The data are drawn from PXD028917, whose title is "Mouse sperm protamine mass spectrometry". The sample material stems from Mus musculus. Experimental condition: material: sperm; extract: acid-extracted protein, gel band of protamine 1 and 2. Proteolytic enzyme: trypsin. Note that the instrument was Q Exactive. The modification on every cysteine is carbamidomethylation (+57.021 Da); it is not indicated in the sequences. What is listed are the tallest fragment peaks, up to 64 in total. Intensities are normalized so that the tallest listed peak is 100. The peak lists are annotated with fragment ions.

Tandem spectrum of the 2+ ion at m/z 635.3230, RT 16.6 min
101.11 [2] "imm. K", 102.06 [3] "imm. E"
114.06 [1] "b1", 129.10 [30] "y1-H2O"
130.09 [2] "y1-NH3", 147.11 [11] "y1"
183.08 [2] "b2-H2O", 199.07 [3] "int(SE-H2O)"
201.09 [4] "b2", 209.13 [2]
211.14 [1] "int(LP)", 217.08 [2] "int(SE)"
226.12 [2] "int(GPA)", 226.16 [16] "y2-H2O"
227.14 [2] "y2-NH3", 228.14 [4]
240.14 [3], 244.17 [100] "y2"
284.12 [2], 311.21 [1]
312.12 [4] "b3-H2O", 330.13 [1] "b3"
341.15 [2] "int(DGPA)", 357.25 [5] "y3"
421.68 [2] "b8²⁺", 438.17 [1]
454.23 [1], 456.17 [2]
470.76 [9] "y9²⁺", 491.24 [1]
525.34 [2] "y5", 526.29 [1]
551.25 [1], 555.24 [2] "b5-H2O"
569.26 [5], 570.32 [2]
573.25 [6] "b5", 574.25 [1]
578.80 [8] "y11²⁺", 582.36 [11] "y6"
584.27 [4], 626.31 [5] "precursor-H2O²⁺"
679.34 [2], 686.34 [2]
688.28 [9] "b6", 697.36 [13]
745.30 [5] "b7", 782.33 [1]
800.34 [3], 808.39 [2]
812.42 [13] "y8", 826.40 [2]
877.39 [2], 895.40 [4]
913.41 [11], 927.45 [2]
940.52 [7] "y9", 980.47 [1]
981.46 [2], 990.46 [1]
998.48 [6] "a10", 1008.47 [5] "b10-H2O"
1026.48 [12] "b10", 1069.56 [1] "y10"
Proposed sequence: [Acetyl]-ASEKDDGPALPK (prob. 99%)
Precursor error: +5.2 ppm; Matched intensity: 79%; Bond coverage: 11 of 11; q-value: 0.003; Source protein: Sperm-associated microtubule inner protein 10 (Spmip10, Q9D9I1); Protein's organism: Mus musculus